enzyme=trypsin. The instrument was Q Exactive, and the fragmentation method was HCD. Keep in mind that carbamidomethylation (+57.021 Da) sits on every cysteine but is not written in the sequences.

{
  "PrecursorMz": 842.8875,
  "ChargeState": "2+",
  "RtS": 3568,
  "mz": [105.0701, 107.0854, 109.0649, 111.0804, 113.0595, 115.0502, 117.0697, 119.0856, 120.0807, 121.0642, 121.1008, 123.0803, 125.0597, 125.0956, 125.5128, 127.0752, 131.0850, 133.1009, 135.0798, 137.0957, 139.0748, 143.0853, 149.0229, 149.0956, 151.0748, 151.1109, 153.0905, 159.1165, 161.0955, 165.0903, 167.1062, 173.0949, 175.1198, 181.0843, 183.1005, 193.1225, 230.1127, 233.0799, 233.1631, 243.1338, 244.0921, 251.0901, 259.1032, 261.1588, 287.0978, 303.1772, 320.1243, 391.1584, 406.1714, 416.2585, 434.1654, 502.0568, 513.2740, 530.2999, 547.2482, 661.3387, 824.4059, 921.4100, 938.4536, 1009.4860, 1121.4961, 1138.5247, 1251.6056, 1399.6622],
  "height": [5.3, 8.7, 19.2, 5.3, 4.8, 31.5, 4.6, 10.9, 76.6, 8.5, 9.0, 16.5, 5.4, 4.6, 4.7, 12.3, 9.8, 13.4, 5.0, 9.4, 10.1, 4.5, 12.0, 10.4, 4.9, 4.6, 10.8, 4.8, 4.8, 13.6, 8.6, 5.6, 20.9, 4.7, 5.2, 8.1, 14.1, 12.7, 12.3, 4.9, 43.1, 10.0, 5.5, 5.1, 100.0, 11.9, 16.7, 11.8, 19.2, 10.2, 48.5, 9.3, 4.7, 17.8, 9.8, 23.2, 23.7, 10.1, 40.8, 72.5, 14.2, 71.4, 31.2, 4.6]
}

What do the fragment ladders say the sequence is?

The uncharged mass of the precursor at m/z 842.8875 (2+) is 1683.760 Da.

y series, reading in from the C-terminus, initial value water plus a proton (19.018):
y1 175.1198: +156.1020 = R
y2 303.1772: +128.0574 = Q
y3 416.2585: +113.0813 = L/I
y4 530.2999: +114.0414 = N
y5 661.3387: +131.0388 = M
y6 824.4059: +163.0672 = Y
y7 938.4536: +114.0477 = N
y8 1009.4860: +71.0324 = A
y9 1138.5247: +129.0387 = E
y10 1251.6056: +113.0809 = L/I
Between the last y ion and the whole peptide (MH+): 433.16 = residues not identified by this step

b series, N-terminal residue first, counted from a proton (1.007):
b ion 115.0502: +114.0429 = a mass that would fit N, or G + G
b ion 287.0978: +172.0476 = a gap consistent with D + G
b ion 434.1654: +147.0676 = F
b ion 547.2482: +113.0828 = L/I

Together the steps give {114.0429}{172.0476}FLEANYMNLQR, with each open stretch written as its mass. Mass does not tell L from I, so L stands for either.

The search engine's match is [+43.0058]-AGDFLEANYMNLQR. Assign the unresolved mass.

- [+43.0058]-A: calculated 114.043, observed 114.0429
- GD: calculated 172.048, observed 172.0476
Total: 1683.768 Da calculated, 1683.760 Da from the precursor.

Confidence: 0.85
Interpreted peaks: b3 (287.0978), Imm-F (120.0807), y8 (1009.4860), y9 (1138.5247), b4 (434.1654), y7 (938.4536), b1 (115.0502), y10 (1251.6056), y6 (824.4059), y5 (661.3387), y1 (175.1198), a4 (406.1714), y4 (530.2999), int(GDF) (320.1243), y9-NH3 (1121.4961), int(FL-CO) (233.1631), y2 (303.1772), y3 (416.2585), y7-NH3 (921.4100), b5 (547.2482), a3 (259.1032), int(FL) (261.1588), int(LE) (243.1338), y4-NH3 (513.2740)